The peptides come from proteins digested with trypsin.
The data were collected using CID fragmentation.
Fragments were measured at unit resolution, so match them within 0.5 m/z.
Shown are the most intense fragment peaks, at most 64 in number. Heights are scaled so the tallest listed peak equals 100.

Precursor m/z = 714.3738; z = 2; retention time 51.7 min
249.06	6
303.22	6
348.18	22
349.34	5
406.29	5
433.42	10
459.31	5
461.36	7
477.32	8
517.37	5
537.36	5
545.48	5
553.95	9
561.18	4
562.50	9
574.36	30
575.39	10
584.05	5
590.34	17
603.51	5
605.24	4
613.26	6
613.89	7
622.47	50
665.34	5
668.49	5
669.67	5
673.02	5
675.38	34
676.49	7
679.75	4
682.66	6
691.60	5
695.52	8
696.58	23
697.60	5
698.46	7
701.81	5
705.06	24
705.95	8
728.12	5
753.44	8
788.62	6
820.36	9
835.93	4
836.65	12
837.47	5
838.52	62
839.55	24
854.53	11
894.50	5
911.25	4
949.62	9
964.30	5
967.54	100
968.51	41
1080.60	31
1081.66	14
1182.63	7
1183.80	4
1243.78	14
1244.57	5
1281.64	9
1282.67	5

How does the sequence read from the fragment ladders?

Precursor m/z 714.3738 at 2+ works out to 1426.733 Da neutral mass.

y ions in order from the C-terminus, measured from water plus a proton (19.018):
y? 517.37: +498.35 = a stretch that the mass alone does not identify
y? 574.36: +56.99 = G
y? 675.38: +101.02 = T
y? 838.52: +163.14 = Y
y? 967.54: +129.02 = E
y? 1080.60: +113.06 = L/I
y? 1243.78: +163.18 = Y
Last y ion to whole peptide (MH+): 183.96 = maybe A + L/I, or P + S; order not shown

In the b series, reading runs from the N-terminus and begins at a proton (1.007):
b? 348.18: +347.17 = a stretch that the mass alone does not identify
b? 461.36: +113.18 = L/I
b? 590.34: +128.98 = E
b? 753.44: +163.10 = Y
b? 854.53: +101.09 = T
b? 1182.63: +328.10 = a stretch that the mass alone does not identify
b? 1281.64: +99.01 = V
MH+ minus water minus the last b ion: 128.09 = K/Q

From b 1182.63, y 517.37 and the neutral mass: 271.25 = maybe D + R; order not shown

So far the sequence reads [gap 183.96]YLEYTG[gap 271.25]V(K/Q), with masses in place of the unread parts. Leu and Ile weigh the same, so both are written L.

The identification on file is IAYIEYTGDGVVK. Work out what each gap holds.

The gap of 183.96 is IA, calculated 184.121.
The gap of 271.25 is DGV, calculated 271.117.
Calculated mass 1426.734 Da; observed 1426.733 Da.

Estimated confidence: very strong, 99%
Fragment annotation:
348.18,b3
433.42,a4
461.36,b4
517.37,y5
562.50,a5
574.36,y6
575.39,y6 13C
590.34,b5
622.47,y11^2+
675.38,y7
676.49,y7 13C
753.44,b6
838.52,y8
839.55,y8 13C
854.53,b7
967.54,y9
968.51,y9 13C
1080.60,y10
1081.66,y10 13C
1182.63,b11
1183.80,b11 13C
1243.78,y11
1281.64,b12
1282.67,b12 13C